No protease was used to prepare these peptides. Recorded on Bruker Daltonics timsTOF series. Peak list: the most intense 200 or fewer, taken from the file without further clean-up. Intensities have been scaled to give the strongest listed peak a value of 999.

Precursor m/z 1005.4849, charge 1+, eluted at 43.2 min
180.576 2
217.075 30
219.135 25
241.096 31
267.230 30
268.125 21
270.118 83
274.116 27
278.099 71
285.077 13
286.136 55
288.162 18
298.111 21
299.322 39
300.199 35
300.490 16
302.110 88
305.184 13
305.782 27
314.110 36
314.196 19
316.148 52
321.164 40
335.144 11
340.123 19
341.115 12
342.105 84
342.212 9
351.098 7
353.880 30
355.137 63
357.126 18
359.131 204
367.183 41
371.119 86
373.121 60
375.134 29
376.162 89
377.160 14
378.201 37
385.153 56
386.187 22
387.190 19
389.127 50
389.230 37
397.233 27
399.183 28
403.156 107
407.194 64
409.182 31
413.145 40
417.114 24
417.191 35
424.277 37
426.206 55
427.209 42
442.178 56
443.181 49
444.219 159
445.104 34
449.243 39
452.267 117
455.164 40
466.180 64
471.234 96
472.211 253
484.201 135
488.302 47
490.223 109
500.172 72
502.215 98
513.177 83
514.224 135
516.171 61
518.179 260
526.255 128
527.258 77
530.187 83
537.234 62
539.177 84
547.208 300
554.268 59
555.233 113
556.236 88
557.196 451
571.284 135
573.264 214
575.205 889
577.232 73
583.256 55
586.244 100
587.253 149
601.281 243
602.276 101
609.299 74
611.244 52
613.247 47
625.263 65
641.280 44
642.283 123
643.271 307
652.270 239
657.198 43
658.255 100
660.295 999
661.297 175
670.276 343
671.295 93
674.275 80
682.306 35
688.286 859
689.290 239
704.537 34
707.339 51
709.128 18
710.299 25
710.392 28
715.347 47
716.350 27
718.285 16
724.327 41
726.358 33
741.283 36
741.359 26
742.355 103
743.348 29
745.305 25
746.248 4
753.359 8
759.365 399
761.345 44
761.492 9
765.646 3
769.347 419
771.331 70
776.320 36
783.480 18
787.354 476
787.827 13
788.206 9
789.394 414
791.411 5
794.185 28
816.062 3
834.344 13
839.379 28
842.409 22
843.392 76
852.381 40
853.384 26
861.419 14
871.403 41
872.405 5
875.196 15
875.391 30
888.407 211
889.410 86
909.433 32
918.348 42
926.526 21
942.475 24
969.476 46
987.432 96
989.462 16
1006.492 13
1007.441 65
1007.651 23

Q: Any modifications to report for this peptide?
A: No, none.

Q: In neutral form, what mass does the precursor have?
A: 1004.478 Da, i.e. (m/z − 1.00728) × 1.

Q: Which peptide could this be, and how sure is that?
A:
1. SEWDGIVTV - near certain

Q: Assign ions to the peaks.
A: 217.08 (b2), 219.14 (y2), 286.14 (DGI internal), 359.13 (WDG internal), 403.16 (b3), 472.21 (WDGI internal), 488.30 (y5), 500.17 (b4-H2O), 518.18 (b4), 547.21 (a5), 557.20 (b5-H2O), 575.21 (b5), 660.30 (a6), 661.30 (a6+i), 670.28 (b6-H2O), 688.29 (b6), 689.29 (b6+i), 759.37 (a7), 769.35 (b7-H2O), 787.35 (b7), 789.39 (y7), 888.41 (b8), 889.41 (b8+i)

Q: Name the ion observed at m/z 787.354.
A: Identity of m/z 787.354: b7 - the first 7 residues (SEWDGIV), charge 1+.

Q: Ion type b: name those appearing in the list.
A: b2, b3, b4, b5, b6, b7 and b8.

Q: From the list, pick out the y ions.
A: y2, y5 and y7.

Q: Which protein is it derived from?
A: Sphingosine kinase 2 (SPHK2, Q9NRA0), residues 236 to 244.